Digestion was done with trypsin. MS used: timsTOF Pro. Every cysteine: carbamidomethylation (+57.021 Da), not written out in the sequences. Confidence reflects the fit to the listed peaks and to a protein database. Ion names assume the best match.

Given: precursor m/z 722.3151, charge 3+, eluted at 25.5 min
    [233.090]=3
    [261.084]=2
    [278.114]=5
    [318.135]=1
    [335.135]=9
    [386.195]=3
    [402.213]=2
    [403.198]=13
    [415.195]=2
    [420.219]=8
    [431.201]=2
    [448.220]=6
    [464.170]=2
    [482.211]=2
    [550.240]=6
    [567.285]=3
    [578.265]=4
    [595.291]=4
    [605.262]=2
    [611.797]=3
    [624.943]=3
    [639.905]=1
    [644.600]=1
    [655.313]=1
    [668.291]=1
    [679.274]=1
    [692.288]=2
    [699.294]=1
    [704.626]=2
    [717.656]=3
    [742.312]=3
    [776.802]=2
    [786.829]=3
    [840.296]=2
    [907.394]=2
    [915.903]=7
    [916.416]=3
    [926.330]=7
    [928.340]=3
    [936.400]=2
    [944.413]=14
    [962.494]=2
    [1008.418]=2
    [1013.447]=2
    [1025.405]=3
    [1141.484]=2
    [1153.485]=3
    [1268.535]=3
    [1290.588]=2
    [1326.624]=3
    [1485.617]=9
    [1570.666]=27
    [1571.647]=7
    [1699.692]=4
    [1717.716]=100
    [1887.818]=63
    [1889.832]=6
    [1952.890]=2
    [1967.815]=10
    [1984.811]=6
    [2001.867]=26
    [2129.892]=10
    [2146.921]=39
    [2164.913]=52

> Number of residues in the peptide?
Its length is 18 residues.

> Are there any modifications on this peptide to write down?
The answer is no.

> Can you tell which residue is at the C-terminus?
Lysine (K).

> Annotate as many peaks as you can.
679.274 (y5); 926.330 (y7 +SC); 1025.405 (y8 +V); 1153.485 (y9 +K); 1268.535 (y10 +D); 742.312 (y12++ +TN); 1570.666 (y13 +S); 1717.716 (y14 +F); 915.903 (y15++ +L); 1887.818 (y16 +G); 944.413 (y16++); 2001.867 (y17 +N); 278.114 (b2 +YN); 335.135 (b3 +G); 448.220 (b4 +L); 595.291 (b5 +F); 1326.624 (b12); 1699.692 (y14-H2O); 907.394 (y15-NH3++); 1984.811 (y17-NH3); 261.084 (b2-NH3); 578.265 (b5-NH3); 611.797 (b11-NH3++); 655.313 (b12-NH3++)

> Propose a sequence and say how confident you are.
YNGLFSTNDKVSCEQCDK (confidence 0.99)

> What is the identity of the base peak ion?
Assignment for m/z 1717.716: y14, i.e. the last 14 residues (FSTNDKVSCEQCDK), charge 1+.

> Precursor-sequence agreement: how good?
Calculated m/z: 722.3140; error: +1.5 ppm.